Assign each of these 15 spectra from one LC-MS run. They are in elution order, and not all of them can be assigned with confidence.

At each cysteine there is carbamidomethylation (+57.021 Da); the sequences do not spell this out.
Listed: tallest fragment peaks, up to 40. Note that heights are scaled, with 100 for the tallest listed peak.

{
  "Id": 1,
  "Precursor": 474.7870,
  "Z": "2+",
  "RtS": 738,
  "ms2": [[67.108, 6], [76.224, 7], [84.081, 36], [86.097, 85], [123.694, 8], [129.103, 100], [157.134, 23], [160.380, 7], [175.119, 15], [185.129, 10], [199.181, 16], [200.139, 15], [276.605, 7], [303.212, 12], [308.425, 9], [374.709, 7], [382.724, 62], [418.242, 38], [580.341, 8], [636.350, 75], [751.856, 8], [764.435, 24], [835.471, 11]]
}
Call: IAKGFEKR
P(correct): 0.99
Backbone bonds with an ion: 5 of 7; Protein's organism: Anaerostipes caccae; Observed mass: 947.559 Da; Order taken from the database: G4-E6
Assignments:
86.10  immonium L/I
636.35  y5
382.72  y6++
418.24  y7++
84.08  immonium K-NH3
764.44  y6
157.13  a2
200.14  int AK
175.12  y1
303.21  y2
835.47  y7
185.13  b2

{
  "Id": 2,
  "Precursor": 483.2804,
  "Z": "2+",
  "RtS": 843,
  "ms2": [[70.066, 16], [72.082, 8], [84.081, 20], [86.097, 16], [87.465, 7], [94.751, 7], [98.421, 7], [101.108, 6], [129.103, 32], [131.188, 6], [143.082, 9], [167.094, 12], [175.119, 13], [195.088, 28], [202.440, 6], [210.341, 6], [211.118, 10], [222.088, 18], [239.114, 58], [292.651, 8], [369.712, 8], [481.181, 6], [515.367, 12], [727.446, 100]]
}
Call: THPDLVKR
P(correct): 0.90
Backbone bonds with an ion: 3 of 7; Protein's organism: Anaerostipes caccae; Observed mass: 964.546 Da; Order taken from the database: T1-H2, P3-D4, L5-K7
Assignments:
727.45  y6
239.11  b2
84.08  immonium K-NH3
86.10  immonium L/I
70.07  immonium P
175.12  y1
515.37  y4
211.12  a2
72.08  immonium V
101.11  immonium K

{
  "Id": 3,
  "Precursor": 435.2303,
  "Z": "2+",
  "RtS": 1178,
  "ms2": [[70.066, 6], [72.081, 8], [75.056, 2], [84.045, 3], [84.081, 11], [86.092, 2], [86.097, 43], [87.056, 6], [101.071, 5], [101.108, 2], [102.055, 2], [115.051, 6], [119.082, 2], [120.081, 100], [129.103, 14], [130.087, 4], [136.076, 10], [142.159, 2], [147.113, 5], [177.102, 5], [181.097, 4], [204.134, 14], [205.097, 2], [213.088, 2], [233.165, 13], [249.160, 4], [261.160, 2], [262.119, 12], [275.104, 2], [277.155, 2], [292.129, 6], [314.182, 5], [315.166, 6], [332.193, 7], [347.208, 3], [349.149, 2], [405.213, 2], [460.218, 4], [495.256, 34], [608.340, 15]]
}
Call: GGFIYQGK
P(correct): 0.99
Backbone bonds with an ion: 6 of 7; Protein's organism: Anaerostipes caccae; Observed mass: 868.446 Da; Order taken from the database: none
Assignments:
120.08  immonium F
86.10  immonium L/I
495.26  y4
608.34  y5
204.13  y2
129.10  y1-H2O
233.17  int FI-CO
262.12  b3
84.08  immonium K-NH3
136.08  immonium Y
332.19  y3
315.17  y3-NH3
292.13  int YQ
87.06  a2
115.05  b2
101.07  immonium Q
147.11  y1
314.18  y3-H2O
177.10  int GF-CO
130.09  y1-NH3
249.16  int IY-CO
84.05  immonium Q-NH3
261.16  int FI
349.15  int YQG
101.11  immonium K
205.10  int GF
277.16  int IY
405.21  int IYQ

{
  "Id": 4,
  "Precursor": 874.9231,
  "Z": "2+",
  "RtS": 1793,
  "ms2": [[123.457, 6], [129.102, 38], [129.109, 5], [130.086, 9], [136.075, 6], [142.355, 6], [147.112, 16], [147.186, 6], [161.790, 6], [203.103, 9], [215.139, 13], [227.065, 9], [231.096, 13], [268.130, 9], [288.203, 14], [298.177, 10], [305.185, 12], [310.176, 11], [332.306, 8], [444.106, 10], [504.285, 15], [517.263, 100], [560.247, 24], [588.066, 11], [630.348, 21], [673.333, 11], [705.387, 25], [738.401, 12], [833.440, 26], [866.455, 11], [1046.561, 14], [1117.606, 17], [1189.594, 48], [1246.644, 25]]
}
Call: ITTEDPSNNFLPDTGK
P(correct): 0.90
Backbone bonds with an ion: 6 of 15; Protein's organism: Anaerostipes caccae; Observed mass: 1747.832 Da; Order taken from the database: I1-T2, T3-D5, P6-F10, P12-D13, T14-G15
Assignments:
517.26  y5
1189.59  y11
129.10  y1-H2O
560.25  b5
630.35  y6
147.11  y1
231.10  int TE
215.14  b2
305.19  y3
673.33  int PSNNFL
298.18  b3-H2O
130.09  y1-NH3
203.10  int TT
Apparently also in the isolation window: EFKVEANVGAPQVAYK [z=2] - y2 310.18, b4 504.29, y10 1046.56, y11 1117.61, y12 1246.64

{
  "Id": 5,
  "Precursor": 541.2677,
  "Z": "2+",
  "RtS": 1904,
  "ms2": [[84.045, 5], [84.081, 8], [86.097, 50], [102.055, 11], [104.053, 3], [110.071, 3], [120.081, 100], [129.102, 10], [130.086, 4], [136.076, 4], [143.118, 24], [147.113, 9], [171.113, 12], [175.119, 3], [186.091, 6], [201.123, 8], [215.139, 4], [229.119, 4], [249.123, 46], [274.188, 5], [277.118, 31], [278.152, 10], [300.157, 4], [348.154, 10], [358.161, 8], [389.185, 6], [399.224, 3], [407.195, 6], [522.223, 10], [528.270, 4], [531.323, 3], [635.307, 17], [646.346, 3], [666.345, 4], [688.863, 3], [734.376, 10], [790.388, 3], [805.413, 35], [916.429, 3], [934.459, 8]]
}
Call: FEAVLDEMK
P(correct): 0.99
Backbone bonds with an ion: 8 of 8; Protein's organism: Anaerostipes caccae; Observed mass: 1080.521 Da; Order taken from the database: none
Assignments:
120.08  immonium F
86.10  immonium L/I
249.12  a2
805.41  y7
277.12  b2
143.12  int AV-CO
635.31  y5
171.11  int AV
102.06  immonium E
129.10  y1-H2O
278.15  y2
522.22  y4
734.38  y6
348.15  b3
147.11  y1
201.12  int LD-CO
934.46  y8
358.16  int LDE
84.08  immonium K-NH3
407.20  y3
389.19  y3-H2O
84.05  immonium E-H2O
229.12  int LD
300.16  int EAV
130.09  y1-NH3
399.22  int AVLD
104.05  immonium M

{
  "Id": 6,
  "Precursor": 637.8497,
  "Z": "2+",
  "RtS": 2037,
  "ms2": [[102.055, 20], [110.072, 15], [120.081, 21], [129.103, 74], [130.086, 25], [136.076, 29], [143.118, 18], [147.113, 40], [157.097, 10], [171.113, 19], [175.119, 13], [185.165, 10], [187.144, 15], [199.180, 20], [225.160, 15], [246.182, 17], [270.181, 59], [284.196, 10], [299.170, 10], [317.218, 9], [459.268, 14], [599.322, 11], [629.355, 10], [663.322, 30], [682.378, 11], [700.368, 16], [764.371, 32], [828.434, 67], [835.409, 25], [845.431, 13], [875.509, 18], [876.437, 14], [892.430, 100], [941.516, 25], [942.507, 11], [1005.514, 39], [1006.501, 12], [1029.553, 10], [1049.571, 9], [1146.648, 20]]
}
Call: VGILGATGM(ox)VGQR
P(correct): 0.99
Backbone bonds with an ion: 8 of 12; Observed mass: 1273.685 Da; Order taken from the database: V1-G2, G8-M9, V10-Q12
Assignments:
892.43  y9
129.10  a2
828.43  y9-CH4SO
270.18  b3
1005.51  y10
764.37  y7
663.32  y6
835.41  y8
941.52  y10-CH4SO
171.11  int GI
143.12  int GI-CO
459.27  y4
175.12  y1
599.32  y6-CH4SO
157.10  b2
284.20  int GIL

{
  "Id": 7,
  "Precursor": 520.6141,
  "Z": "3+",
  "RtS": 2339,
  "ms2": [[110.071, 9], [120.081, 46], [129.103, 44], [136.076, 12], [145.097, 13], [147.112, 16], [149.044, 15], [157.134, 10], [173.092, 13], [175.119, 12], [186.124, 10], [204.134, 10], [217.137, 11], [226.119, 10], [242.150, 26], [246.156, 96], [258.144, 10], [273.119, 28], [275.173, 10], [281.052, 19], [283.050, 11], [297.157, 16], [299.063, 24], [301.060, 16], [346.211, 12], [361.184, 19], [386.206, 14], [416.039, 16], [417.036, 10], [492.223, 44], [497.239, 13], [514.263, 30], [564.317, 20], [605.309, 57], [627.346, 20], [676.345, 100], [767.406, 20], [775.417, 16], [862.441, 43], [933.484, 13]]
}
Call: LQSGQIASVALMDAR
P(correct): 0.99
Backbone bonds with an ion: 12 of 14; Protein's organism: Anaerostipes caccae; Observed mass: 1558.820 Da; Order taken from the database: L1-Q2, S3-G4
Assignments:
676.35  y6
246.16  y2
605.31  y5
492.22  y4
862.44  y8
514.26  b5
273.12  int QSG
242.15  b2
627.35  b6
767.41  b8-H2O
361.18  y3
775.42  y7
386.21  b4
933.48  y9
497.24  b5-NH3
175.12  y1
258.14  int ASV

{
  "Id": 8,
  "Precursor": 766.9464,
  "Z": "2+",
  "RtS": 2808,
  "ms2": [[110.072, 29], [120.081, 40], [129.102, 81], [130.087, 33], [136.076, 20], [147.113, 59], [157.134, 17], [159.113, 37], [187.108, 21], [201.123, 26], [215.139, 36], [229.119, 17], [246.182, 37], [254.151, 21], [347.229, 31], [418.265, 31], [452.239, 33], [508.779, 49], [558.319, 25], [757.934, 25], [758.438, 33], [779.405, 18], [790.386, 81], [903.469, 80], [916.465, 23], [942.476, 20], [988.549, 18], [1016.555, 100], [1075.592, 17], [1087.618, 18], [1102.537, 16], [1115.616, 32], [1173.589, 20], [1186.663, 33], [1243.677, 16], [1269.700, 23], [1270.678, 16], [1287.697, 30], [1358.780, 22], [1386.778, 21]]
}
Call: RYANIGDIIVATVK
P(correct): 0.99
Backbone bonds with an ion: 7 of 13; Protein's organism: Anaerostipes caccae; Observed mass: 1531.878 Da; Order taken from the database: R1-D7
Assignments:
1016.56  b9
790.39  b7
129.10  y1-H2O
903.47  b8
147.11  y1
508.78  b9++
246.18  y2
1186.66  b11
130.09  y1-NH3
758.44  precursor-NH3++
452.24  b8++
1115.62  b10
418.27  y4
347.23  y3
1287.70  b12
201.12  int TV
757.93  precursor-H2O++
558.32  b10++
1269.70  b12-H2O
1358.78  y13-H2O
1386.78  b13
136.08  immonium Y
229.12  int DI
1270.68  b12-NH3

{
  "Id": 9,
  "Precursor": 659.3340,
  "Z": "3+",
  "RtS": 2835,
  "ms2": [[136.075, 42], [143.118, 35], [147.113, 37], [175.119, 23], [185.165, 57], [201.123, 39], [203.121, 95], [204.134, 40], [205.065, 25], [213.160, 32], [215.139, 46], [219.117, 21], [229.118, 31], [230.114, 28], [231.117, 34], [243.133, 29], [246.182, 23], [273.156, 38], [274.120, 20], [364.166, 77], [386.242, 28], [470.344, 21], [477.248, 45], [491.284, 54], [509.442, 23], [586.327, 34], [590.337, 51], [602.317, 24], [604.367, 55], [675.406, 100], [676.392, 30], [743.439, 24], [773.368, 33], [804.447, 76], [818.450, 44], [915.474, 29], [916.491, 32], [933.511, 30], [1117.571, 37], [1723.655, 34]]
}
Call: M(ox)VPSWLEANQEALSGTVK
P(correct): 0.75
Could also be: MVPSW(ox)LEANQEALSGTVK (0.15)
Protein's organism: Anaerostipes caccae; Observed mass: 1974.980 Da
Assignments for the first candidate:
675.41  y7
804.45  y8
604.37  y6
491.28  y5
147.11  y1
1117.57  y11
915.47  y9-NH3
386.24  y4-H2O
246.18  y2
219.12  a2

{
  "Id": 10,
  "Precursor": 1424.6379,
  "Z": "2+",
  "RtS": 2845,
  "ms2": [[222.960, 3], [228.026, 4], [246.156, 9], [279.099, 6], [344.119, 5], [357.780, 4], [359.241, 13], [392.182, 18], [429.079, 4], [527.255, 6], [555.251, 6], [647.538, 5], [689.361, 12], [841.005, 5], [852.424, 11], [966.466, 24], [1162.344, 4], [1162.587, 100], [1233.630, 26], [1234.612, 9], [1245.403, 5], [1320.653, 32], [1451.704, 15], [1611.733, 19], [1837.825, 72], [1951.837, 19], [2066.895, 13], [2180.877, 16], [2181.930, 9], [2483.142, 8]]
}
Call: LYDYLNDNPECMSAPVNYTNDIAR
P(correct): 0.99
Backbone bonds with an ion: 14 of 23; Protein's organism: Anaerostipes caccae; Observed mass: 2847.261 Da; Order taken from the database: L1-D3, L5-N6, D7-N8, P9-E10, P15-V16, T19-D21, A23-R24
Assignments:
1162.59  y10
1837.83  y16
1320.65  y12
1233.63  y11
966.47  y8
1611.73  y14
392.18  b3
1451.70  y13
2066.90  y18
359.24  y3
689.36  y6
852.42  y7
246.16  y2
555.25  b4
279.10  int YD
527.26  a4
344.12  int NDN

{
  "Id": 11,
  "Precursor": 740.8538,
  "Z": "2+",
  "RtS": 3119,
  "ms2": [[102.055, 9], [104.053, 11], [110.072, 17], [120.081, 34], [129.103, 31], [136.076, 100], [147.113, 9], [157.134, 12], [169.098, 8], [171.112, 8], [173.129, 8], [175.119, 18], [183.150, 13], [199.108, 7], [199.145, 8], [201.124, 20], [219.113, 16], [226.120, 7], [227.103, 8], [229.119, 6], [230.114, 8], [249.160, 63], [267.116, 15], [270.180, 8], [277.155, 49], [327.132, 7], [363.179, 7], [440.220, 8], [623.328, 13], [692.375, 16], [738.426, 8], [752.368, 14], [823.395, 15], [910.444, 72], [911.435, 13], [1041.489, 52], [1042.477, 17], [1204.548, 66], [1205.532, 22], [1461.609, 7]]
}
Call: LYYMSAEFLMGR
P(correct): 0.99
Backbone bonds with an ion: 7 of 11; Protein's organism: Anaerostipes caccae; Observed mass: 1479.693 Da; Order taken from the database: L1-Y2, S5-A6, F8-L9, M10-G11
Assignments:
136.08  immonium Y
910.44  y8
1204.55  y10
249.16  a2
1041.49  y9
277.16  b2
120.08  immonium F
175.12  y1
752.37  y6
623.33  y5
104.05  immonium M
102.06  immonium E
440.22  b3
327.13  int YY
363.18  y3

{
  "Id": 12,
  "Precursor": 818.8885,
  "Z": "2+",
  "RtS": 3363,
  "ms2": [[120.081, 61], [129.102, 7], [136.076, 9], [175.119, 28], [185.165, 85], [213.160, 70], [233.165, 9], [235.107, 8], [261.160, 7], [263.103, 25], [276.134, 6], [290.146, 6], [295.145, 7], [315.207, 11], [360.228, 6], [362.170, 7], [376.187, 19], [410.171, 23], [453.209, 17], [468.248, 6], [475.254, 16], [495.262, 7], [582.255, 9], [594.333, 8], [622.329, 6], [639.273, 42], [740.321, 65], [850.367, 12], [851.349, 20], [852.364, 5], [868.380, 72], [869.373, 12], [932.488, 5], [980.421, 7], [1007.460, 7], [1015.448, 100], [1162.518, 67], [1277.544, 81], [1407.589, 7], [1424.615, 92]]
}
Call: VLFDFFQTGEYDR
P(correct): 0.99
Backbone bonds with an ion: 11 of 12; Protein's organism: Anaerostipes caccae; Observed mass: 1635.762 Da; Order taken from the database: V1-L2
Assignments:
1015.45  y8
1424.62  y11
185.17  a2
1277.54  y10
868.38  y7
213.16  b2
1162.52  y9
740.32  y6
120.08  immonium F
639.27  y5
175.12  y1
263.10  int FD
410.17  int FDF
851.35  y7-NH3
376.19  int LFD
453.21  y3
475.25  b4
850.37  y7-H2O
582.26  y4
136.08  immonium Y
233.17  int LF-CO
235.11  int FD-CO
594.33  a5
295.15  int FF
1407.59  y11-NH3
261.16  int LF
276.13  int FQ
360.23  b3
290.15  y2
622.33  b5

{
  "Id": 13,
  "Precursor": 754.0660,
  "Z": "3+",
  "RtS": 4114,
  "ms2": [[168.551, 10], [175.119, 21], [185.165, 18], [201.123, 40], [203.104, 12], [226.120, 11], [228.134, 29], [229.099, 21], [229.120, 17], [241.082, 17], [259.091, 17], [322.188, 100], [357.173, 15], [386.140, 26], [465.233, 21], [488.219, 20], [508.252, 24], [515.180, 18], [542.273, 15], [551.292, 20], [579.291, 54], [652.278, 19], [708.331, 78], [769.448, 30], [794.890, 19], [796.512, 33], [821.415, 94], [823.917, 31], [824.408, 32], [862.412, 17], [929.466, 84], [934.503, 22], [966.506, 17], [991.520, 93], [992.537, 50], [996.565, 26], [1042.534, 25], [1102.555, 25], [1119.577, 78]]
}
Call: VTKENELDLVQGLLEAADFR
P(correct): 0.99
Backbone bonds with an ion: 12 of 19; Protein's organism: Anaerostipes caccae; Observed mass: 2259.176 Da; Order taken from the database: V1-T2, K3-D8, A17-D18
Assignments:
322.19  y2
821.42  y7
991.52  y9
929.47  b8
708.33  y6
1119.58  y10
579.29  y5
201.12  b2
228.13  int VQ
1102.56  y10-NH3
1042.53  b9
508.25  y4
934.50  y8
175.12  y1
465.23  b8++
551.29  y10-H2O++
229.12  int LD

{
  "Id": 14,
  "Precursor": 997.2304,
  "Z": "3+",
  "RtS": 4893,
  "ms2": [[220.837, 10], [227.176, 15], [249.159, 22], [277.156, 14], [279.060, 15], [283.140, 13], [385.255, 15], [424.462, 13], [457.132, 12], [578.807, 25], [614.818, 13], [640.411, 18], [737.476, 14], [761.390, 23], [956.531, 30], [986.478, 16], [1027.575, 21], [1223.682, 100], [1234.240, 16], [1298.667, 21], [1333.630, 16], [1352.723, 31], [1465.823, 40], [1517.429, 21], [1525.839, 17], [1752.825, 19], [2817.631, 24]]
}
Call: KLFEENPGQIAALIIEPVAANMGVVLPR
P(correct): 0.90
Backbone bonds with an ion: 10 of 27; Protein's organism: Anaerostipes caccae; Observed mass: 2988.669 Da; Order taken from the database: K1-N6, P7-I10, P17-V18, A20-M22, G23-V25, L26-R28
Assignments:
1223.68  y12
1465.82  y14
1352.72  y13
956.53  y9
578.81  b10++
761.39  b6
1027.58  y10
1298.67  b12
640.41  y6
227.18  int LI
385.26  y3
283.14  int PGQ

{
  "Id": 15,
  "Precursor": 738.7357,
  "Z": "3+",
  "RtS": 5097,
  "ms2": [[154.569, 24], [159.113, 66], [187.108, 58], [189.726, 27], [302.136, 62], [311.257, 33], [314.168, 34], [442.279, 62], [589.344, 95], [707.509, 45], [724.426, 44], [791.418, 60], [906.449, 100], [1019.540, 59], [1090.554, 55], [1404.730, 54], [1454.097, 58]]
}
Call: SVDVPLETGILAIDAMFPIGR
P(correct): 0.90
Backbone bonds with an ion: 8 of 20; Protein's organism: Anaerostipes caccae; Observed mass: 2213.185 Da; Order taken from the database: S1-V2, V4-L11, A15-M16, P18-R21
Assignments:
906.45  y8
589.34  y5
159.11  a2
442.28  y4
302.14  b3
791.42  y7
1019.54  y9
187.11  b2
1090.55  y10
314.17  int VDV

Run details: Organisms in this study: Anaerostipes caccae and Pseudoramibacter alactolyticus. Conditions of this sample: material: cells; time: mid-exponential phase. Proteins were proteolysed with trypsin. Setup: Q Exactive, HCD.